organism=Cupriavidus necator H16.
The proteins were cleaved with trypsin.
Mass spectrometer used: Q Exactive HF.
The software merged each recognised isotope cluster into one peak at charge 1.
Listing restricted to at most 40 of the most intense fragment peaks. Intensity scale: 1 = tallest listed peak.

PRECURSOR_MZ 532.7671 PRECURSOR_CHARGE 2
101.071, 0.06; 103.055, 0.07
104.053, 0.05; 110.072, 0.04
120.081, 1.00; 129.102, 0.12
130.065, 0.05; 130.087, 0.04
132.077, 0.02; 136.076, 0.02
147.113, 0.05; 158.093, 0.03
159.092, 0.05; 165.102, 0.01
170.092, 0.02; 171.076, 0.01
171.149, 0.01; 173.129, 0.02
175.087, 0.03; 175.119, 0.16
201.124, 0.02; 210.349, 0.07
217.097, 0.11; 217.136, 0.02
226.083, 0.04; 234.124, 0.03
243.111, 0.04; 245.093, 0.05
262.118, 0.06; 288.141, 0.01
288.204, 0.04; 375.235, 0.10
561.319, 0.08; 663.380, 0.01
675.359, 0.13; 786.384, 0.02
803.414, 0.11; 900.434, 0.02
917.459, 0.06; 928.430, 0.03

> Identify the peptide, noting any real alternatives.
1. FNQNWSIR (99%)

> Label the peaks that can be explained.
120.081 is immonium F; 175.119 is y1; 675.359 is y5; 803.414 is y6; 375.235 is y3; 561.319 is y4; 101.071 is immonium Q; 262.118 is b2; 917.459 is y7; 159.092 is immonium W; 245.093 is b2-NH3; 288.204 is y2; 243.111 is int(NQ); 234.124 is a2; 158.093 is y1-NH3; 173.129 is int(SI-CO); 786.384 is y6-NH3; 201.124 is int(SI); 900.434 is y7-NH3